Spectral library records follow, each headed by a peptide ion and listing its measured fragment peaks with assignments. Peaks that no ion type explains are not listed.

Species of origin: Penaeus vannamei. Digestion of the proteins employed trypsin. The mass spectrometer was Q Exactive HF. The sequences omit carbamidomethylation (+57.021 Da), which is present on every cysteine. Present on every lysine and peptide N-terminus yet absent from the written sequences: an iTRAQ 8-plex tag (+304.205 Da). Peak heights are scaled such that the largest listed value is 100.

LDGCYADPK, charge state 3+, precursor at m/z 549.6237
```
136.076 -- 100 (Y immonium)
274.686 -- 50 (y2²⁺)
750.370 -- 37 (b4)
451.311 -- 31 (y1)
418.290 -- 24 (b1)
533.317 -- 22 (b2)
590.340 -- 12 (b3)
913.434 -- 11 (b5)
722.372 -- 10 (a4)
133.043 -- 8 (C(cam) immonium)
350.133 -- 5 (int. YAD)
1099.504 -- 5 (b7)
663.389 -- 4 (y3)
885.437 -- 4 (a5)
732.356 -- 3 (b4-H2O)
332.198 -- 3 (y3²⁺)
333.085 -- 2 (int. DGC)
530.355 -- 2 (y2-H2O)
984.454 -- 2 (b6)
390.295 -- 2 (a1)
```
Confidence: almost certain, 99%

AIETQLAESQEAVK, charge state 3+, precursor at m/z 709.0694
```
451.315 -- 100 (y1)
847.480 -- 77 (b5)
621.422 -- 47 (y3)
618.373 -- 41 (b3)
550.384 -- 40 (y2)
376.248 -- 39 (b1)
960.565 -- 33 (b6)
489.331 -- 33 (b2)
750.465 -- 27 (y4)
1031.596 -- 27 (b7)
305.208 -- 24 (whole tag)
216.098 -- 20 (int. SQ)
201.086 -- 17 (int. AE)
1160.647 -- 17 (b8)
230.113 -- 16 (int. TQ)
101.071 -- 15 (Q immonium)
345.140 -- 14 (int. ESQ)
719.414 -- 12 (b4)
965.552 -- 10 (y6)
829.469 -- 10 (b5-H2O)
258.108 -- 9 (int. QE)
327.129 -- 9 (int. ESQ-H2O)
102.055 -- 9 (E immonium)
701.411 -- 8 (b4-H2O)
861.496 -- 8 (y5-NH3)
185.128 -- 7 (int. LA)
```
Confidence: almost certain, 99%

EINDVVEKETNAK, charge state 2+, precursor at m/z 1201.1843
```
434.248 -- 100 (b1)
776.402 -- 76 (b4)
451.313 -- 36 (y1)
875.479 -- 28 (b5)
547.336 -- 24 (b2)
661.379 -- 20 (b3)
737.440 -- 18 (y4)
1103.584 -- 18 (b7)
522.349 -- 15 (y2)
975.531 -- 14 (y12-H2O²⁺)
866.478 -- 13 (y5)
974.532 -- 13 (b6)
406.251 -- 11 (a1)
1298.792 -- 11 (y6)
519.338 -- 8 (a2)
636.387 -- 8 (y3)
1192.172 -- 8 (precursor-H2O²⁺)
848.477 -- 6 (y5-H2O)
1526.870 -- 6 (y8)
758.402 -- 6 (b4-H2O)
967.513 -- 5 (b12-NH3²⁺)
```
Confidence: almost certain, 99%

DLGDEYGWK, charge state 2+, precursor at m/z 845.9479
```
420.237 -- 100 (b1)
705.369 -- 56 (b4)
451.315 -- 45 (y1)
834.412 -- 27 (b5)
159.092 -- 26 (W immonium)
1054.493 -- 24 (b7)
533.321 -- 21 (b2)
694.421 -- 20 (y3)
305.209 -- 15 (whole tag)
997.478 -- 14 (b6)
1271.652 -- 13 (y8)
1212.575 -- 11 (a8)
1158.560 -- 10 (y7)
590.341 -- 10 (b3)
857.475 -- 10 (y4)
969.478 -- 10 (a6)
986.521 -- 9 (y5)
1240.561 -- 7 (b8)
637.393 -- 7 (y2)
136.075 -- 6 (Y immonium)
836.931 -- 6 (precursor-H2O²⁺)
505.323 -- 6 (a2)
806.416 -- 3 (a5)
```
Confidence: almost certain, 99%

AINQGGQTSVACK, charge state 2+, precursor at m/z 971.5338
```
376.247 -- 100 (b1)
489.332 -- 40 (b2)
682.385 -- 35 (y3)
451.316 -- 26 (y1)
611.349 -- 26 (y2)
603.376 -- 22 (b3)
305.212 -- 19 (whole tag)
731.432 -- 18 (b4)
1211.629 -- 12 (y9)
868.479 -- 10 (y5)
788.452 -- 10 (b5)
461.335 -- 10 (a2)
348.252 -- 9 (a1)
1260.676 -- 9 (b10)
1454.734 -- 7 (y11 iso1)
963.025 -- 7 (precursor-NH3²⁺)
1453.741 -- 7 (y11)
845.475 -- 7 (b6)
1143.595 -- 7 (b9-H2O)
1331.709 -- 7 (b11)
969.528 -- 6 (y6)
781.451 -- 6 (y4)
1154.605 -- 5 (y8)
1566.800 -- 5 (y12)
1242.674 -- 5 (b10-H2O)
1243.649 -- 5 (b10-NH3)
1074.576 -- 4 (b8)
703.441 -- 4 (a4)
133.043 -- 4 (C(cam) immonium)
```
Confidence: almost certain, 99%

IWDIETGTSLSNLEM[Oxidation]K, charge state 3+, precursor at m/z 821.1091
```
418.293 -- 100 (b1)
451.314 -- 96 (y1)
719.402 -- 84 (b3)
961.527 -- 54 (b5)
598.351 -- 44 (y2)
727.393 -- 43 (y3)
832.483 -- 43 (b4)
663.393 -- 32 (y3-CH4SO)
534.355 -- 26 (y2-CH4SO)
1041.558 -- 25 (y6)
977.551 -- 20 (y6-CH4SO)
604.375 -- 18 (b2)
1119.603 -- 18 (b7)
1289.675 -- 16 (b9-H2O)
159.090 -- 16 (W immonium)
104.052 -- 16 (M immonium)
102.054 -- 15 (E immonium)
709.373 -- 15 (y3-H2O)
```
Confidence: almost certain, 99%